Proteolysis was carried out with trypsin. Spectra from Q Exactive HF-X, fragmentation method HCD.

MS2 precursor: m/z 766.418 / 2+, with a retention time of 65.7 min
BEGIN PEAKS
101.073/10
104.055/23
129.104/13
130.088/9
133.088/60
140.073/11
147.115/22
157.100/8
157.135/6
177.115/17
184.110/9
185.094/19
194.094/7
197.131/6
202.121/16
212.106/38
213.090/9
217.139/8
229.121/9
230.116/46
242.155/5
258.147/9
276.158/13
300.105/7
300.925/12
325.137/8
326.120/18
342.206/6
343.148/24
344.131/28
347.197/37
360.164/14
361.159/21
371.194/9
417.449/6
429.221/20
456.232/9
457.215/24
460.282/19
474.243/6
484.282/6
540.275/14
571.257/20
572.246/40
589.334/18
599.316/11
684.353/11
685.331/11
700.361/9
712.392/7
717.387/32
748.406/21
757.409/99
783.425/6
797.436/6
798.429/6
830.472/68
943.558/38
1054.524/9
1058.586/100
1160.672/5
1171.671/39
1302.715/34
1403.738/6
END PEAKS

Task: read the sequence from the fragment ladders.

Precursor (2+) at m/z 766.418: neutral mass 1530.821 Da.

y ions read from the C-terminal end; the starting point is water plus a proton (19.018):
y1 147.115: +128.097 = K
y2 276.158: +129.043 = E
y3 347.197: +71.039 = A
y4 460.282: +113.085 = L/I
y6 717.387: +257.105 = a gap consistent with A + W, or E + Q
y7 830.472: +113.085 = L/I
y8 943.558: +113.086 = L/I
y9 1058.586: +115.028 = D
y10 1171.671: +113.085 = L/I
y11 1302.715: +131.044 = M
Last y ion to whole peptide (MH+): 229.11 = a gap consistent with Q + T

Beginning at a proton (1.007), read the b ions from the N-terminus:
b2 230.116: +229.109 = a gap consistent with Q + T
b3 361.159: +131.043 = M
b4 474.243: +113.084 = L/I

From these steps alone: (229.109 Da)MLDLL(257.105 Da)LAEK. I and L are not distinguished.

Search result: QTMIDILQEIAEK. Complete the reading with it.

229.109 Da is QT, whose residues add up to 229.106.
257.105 Da is QE, whose residues add up to 257.101.
The peptide's calculated mass is 1530.796 Da.

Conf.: confident
Assigned peaks:
147.115: y1
276.158: y2
347.197: y3
460.282: y4
717.387: y6
830.472: y7
943.558: y8
1058.586: y9
1171.671: y10
1302.715: y11
230.116: b2
361.159: b3
474.243: b4
129.104: y1-18
130.088: y1-17
258.147: y2-18
700.361: y6-17
212.106: b2-18
213.090: b2-17
343.148: b3-18
344.131: b3-17
456.232: b4-18
457.215: b4-17
571.257: b5-18
572.246: b5-17
684.353: b6-18
685.331: b6-17
797.436: b7-18
101.073: a1
202.121: a2
757.409: p-18^2+
229.121: int ID
242.155: int LQ
342.206: int IDI
360.164: int MID
371.194: int LQE
484.282: int ILQE
104.055: imm M